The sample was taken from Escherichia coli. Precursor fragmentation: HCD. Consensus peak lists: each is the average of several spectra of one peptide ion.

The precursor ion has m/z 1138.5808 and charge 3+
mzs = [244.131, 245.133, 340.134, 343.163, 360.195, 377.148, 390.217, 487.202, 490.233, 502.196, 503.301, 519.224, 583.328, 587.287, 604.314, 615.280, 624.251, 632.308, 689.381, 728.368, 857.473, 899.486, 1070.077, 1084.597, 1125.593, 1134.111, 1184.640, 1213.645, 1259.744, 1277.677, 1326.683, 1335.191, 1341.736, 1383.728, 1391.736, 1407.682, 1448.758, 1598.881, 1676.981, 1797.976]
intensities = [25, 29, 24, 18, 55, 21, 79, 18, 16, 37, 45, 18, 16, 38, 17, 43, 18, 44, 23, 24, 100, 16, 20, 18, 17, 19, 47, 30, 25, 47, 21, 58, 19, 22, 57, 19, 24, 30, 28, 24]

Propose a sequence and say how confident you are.
- AAFDNLLDWTQNNLAQGSLKENLPAWLWGK - very strong, 99%

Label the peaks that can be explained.
mz,ion
390.217,y3
503.301,y4
689.381,y5
857.473,y7
1084.597,y9
1213.645,y10
1341.736,y11
1598.881,y14
1797.976,y16
899.486,y16^2+
1070.077,y19^2+
1134.111,y20^2+
1184.640,y21^2+
1277.677,y22^2+
1335.191,y23^2+
1391.736,y24^2+
519.224,b5
632.308,b6
1125.593,y20-NH3^2+
1326.683,y23-NH3^2+
502.196,b5-NH3
615.280,b6-NH3
728.368,b7-NH3
604.314,a6
343.163,internal-DNL
377.148,internal-FDN
490.233,internal-FDNL

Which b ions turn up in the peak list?
b5 and b6.

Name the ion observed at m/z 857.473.
m/z 857.473 is labelled y7, which refers to the last 7 residues (PAWLWGK), charge 1+.

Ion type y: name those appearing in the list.
y3, y4, y5, y7, y9, y10, y11, y14, y16, y19, y20, y21, y22, y23 and y24.